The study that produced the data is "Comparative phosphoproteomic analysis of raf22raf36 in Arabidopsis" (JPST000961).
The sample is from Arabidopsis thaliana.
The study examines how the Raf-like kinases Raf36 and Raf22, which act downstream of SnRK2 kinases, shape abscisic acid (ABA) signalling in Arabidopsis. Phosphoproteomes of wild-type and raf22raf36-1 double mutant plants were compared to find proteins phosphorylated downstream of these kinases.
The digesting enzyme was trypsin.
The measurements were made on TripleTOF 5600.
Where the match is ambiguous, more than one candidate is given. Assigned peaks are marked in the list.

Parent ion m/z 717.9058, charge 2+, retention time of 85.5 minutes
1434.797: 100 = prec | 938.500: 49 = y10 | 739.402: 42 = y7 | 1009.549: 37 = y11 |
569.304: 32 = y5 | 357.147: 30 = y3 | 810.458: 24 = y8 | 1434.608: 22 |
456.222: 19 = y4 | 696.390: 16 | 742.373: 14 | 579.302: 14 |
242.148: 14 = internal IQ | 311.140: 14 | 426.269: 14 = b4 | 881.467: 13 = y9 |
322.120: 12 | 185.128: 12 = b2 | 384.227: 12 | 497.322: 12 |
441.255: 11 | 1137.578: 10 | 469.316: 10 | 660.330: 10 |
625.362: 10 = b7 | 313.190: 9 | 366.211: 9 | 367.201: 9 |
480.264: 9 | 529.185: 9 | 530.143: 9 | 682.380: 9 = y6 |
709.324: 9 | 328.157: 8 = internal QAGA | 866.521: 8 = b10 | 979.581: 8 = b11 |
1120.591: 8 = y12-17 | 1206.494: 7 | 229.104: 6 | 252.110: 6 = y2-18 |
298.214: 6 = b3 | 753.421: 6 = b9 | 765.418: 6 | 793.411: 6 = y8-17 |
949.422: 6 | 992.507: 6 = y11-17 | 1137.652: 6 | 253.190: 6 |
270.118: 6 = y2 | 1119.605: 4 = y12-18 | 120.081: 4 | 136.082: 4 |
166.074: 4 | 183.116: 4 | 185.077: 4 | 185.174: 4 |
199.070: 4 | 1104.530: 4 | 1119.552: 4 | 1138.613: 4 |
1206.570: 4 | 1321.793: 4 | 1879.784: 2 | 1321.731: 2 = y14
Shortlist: {"IAIQAGAAGIIVSNH": "high"}
Formula: C63H107N19O19
Mass error: -1.4 ppm
Cleavages seen: 13 of 14
Peptide ends: one end was not made by the enzyme
Order not fixed by the main ion series: N14-H15